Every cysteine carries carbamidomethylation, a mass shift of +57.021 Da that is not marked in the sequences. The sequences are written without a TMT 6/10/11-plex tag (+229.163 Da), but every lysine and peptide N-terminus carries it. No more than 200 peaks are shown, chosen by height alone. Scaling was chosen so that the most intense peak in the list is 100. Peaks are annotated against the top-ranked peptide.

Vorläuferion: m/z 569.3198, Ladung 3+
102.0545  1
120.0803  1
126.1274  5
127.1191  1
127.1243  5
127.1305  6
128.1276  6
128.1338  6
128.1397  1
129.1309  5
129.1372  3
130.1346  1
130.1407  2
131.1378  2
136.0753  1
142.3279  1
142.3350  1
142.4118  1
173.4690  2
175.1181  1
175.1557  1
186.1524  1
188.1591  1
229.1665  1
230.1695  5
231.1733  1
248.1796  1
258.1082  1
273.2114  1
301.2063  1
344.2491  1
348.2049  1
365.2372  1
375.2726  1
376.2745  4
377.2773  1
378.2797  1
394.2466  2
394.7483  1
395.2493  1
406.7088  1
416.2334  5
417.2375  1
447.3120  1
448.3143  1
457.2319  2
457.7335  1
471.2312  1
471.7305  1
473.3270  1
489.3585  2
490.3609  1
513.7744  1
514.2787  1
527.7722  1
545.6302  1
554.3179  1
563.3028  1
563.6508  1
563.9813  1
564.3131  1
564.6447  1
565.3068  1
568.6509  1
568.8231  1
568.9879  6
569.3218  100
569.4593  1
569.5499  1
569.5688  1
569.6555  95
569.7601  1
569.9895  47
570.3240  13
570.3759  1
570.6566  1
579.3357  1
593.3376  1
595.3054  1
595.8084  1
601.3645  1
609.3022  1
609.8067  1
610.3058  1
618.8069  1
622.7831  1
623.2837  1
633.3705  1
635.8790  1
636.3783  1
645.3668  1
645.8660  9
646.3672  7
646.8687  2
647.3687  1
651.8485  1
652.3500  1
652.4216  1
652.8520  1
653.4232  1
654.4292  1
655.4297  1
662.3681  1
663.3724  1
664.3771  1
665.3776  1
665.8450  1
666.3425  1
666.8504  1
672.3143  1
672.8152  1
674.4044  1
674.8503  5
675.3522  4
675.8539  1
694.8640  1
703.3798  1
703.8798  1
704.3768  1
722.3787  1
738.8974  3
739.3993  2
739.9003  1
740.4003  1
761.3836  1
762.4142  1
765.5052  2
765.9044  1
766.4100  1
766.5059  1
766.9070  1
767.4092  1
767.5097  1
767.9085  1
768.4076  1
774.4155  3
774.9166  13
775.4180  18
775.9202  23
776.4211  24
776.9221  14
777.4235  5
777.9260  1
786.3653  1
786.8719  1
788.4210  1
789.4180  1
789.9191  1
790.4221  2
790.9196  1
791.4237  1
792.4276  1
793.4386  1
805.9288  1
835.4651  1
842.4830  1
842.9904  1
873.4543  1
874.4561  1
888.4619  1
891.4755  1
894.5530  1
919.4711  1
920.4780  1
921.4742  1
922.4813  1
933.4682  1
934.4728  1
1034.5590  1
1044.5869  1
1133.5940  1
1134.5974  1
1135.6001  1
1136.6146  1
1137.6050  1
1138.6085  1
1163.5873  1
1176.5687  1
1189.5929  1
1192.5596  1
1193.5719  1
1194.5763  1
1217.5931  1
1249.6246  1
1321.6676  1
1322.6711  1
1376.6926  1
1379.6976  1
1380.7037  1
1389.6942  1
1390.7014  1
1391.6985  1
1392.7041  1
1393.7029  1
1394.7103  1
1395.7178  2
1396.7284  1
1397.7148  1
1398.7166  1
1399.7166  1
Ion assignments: 376.2745 = y1 +K | 489.3585 = y2 +L | 652.4216 = y3 +Y | 765.5052 = y4 +L | 1044.5869 = y6 +QE[Cation:Na] | 645.8660 = y8++ +FV | 703.3798 = y9++ +D | 301.2063 = b1 +A | 416.2334 = b2 +D | 563.3028 = b3 +F | 662.3681 = b4 +V | 790.4221 = b5 +Q | 1217.5931 = b8 +E[Cation:Na]LY | 694.8640 = y9-NH3++ | 273.2114 = a1 | 563.6508 = p-NH3+++ | 569.3218 = p+++ | 120.0803 = imm F | 136.0753 = imm Y | 230.1695 = tag ion | 126.1274 = tag reporter | 127.1191 = tag reporter | 127.1243 = tag reporter | 127.1305 = tag reporter | 128.1276 = tag reporter | 128.1338 = tag reporter | 128.1397 = tag reporter | 129.1309 = tag reporter | 129.1372 = tag reporter | 130.1346 = tag reporter | 130.1407 = tag reporter | 131.1378 = tag reporter | 231.1733 = tag ion 13C | 377.2773 = y1 13C | 378.2797 = y1 13C2 | 417.2375 = b2 13C | 490.3609 = y2 13C | 563.9813 = p-NH3+++ 13C | 564.3131 = p-NH3+++ 13C2 | 564.6447 = p-NH3+++ 13C3 | 646.3672 = y8++ 13C | 646.8687 = y8++ 13C2 | 647.3687 = y8++ 13C3 | 653.4232 = y3 13C | 703.8798 = y9++ 13C | 704.3768 = y9++ 13C2 | 766.5059 = y4 13C | 767.5097 = y4 13C2 | 791.4237 = b5 13C | 792.4276 = b5 13C2
Sequences that fit:
- ADFVQELYLK with a sodium ion in place of a proton (+21.982 Da); the site is not settled (prob. 0.90)
Organism: Chaetomium thermophilum

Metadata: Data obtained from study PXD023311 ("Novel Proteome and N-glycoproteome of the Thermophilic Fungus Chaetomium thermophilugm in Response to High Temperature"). Source organism: Thermochaetoides thermophila. Experimental condition: strain: CGMCC 3.17990; material: mycelium; medium: CCM medium; time: 3 days growth; temperature: 30, 50 and 55 °C mixed in one TMT set; fraction: 7. Proteolysis: trypsin. MS instrument: Q Exactive Plus | fragmentation: HCD.